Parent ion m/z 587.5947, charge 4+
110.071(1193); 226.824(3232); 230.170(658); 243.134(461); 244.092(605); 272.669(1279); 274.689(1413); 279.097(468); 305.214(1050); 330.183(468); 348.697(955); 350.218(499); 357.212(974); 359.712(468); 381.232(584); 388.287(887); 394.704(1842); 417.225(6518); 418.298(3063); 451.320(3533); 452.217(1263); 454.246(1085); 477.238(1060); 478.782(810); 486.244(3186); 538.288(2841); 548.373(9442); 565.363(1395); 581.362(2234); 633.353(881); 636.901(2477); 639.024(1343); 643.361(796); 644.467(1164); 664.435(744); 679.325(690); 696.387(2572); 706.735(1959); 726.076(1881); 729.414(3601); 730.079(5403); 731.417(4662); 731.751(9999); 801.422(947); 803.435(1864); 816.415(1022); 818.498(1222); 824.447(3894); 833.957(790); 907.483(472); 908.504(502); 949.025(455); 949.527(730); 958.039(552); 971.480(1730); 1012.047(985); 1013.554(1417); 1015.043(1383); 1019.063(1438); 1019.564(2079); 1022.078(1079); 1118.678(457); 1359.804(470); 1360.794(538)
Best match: (tmtpro)-ARGEDIEPLRLEVNK(tmtpro)
How sure: high, 99%
Other contenders: none
Chemical formula: C90[13C]14H177N25[15N]4O31
Calculated monoisotopic mass: 2346.3516 Da
Bond coverage: 8 of 14
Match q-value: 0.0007
Neutral mass: 2346.350 Da
What each peak is:
110.071(1193) "unknown"; 226.824(3232) "unknown"; 230.170(658) "unknown"; 243.134(461) "unknown"; 244.092(605) "unknown"; 272.669(1279) "unknown"; 274.689(1413) "unknown"; 279.097(468) "unknown"; 305.214(1050) "cleaved tag"; 330.183(468) "unknown"; 348.697(955) "unknown"; 350.218(499) "unknown"; 357.212(974) "unknown"; 359.712(468) "b4(2+)"; 381.232(584) "unknown"; 388.287(887) "unknown"; 394.704(1842) "unknown"; 417.225(6518) "b5(2+)"; 418.298(3063) "unknown"; 451.320(3533) "y1"; 452.217(1263) "unknown"; 454.246(1085) "unknown"; 477.238(1060) "unknown"; 478.782(810) "unknown"; 486.244(3186) "unknown"; 538.288(2841) "b7(2+)"; 548.373(9442) "unknown"; 565.363(1395) "y2"; 581.362(2234) "unknown"; 633.353(881) "unknown"; 636.901(2477) "y8(2+)"; 639.024(1343) "unknown"; 643.361(796) "b9(2+)"; 644.467(1164) "unknown"; 664.435(744) "y3"; 679.325(690) "unknown"; 696.387(2572) "unknown"; 706.735(1959) "unknown"; 726.076(1881) "unknown"; 729.414(3601) "unknown"; 730.079(5403) "unknown"; 731.417(4662) "unknown"; 731.751(9999) "unknown"; 801.422(947) "unknown"; 803.435(1864) "unknown"; 816.415(1022) "b5-17"; 818.498(1222) "unknown"; 824.447(3894) "unknown"; 833.957(790) "b12-17(2+)"; 907.483(472) "unknown"; 908.504(502) "y13(2+)"; 949.025(455) "b14(2+)"; 949.527(730) "b14(2+)+i"; 958.039(552) "unknown"; 971.480(1730) "unknown"; 1012.047(985) "unknown"; 1013.554(1417) "unknown"; 1015.043(1383) "unknown"; 1019.063(1438) "unknown"; 1019.564(2079) "unknown"; 1022.078(1079) "unknown"; 1118.678(457) "unknown"; 1359.804(470) "unknown"; 1360.794(538) "unknown"

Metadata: Digestion: trypsin. MS instrument: Orbitrap Fusion Lumos.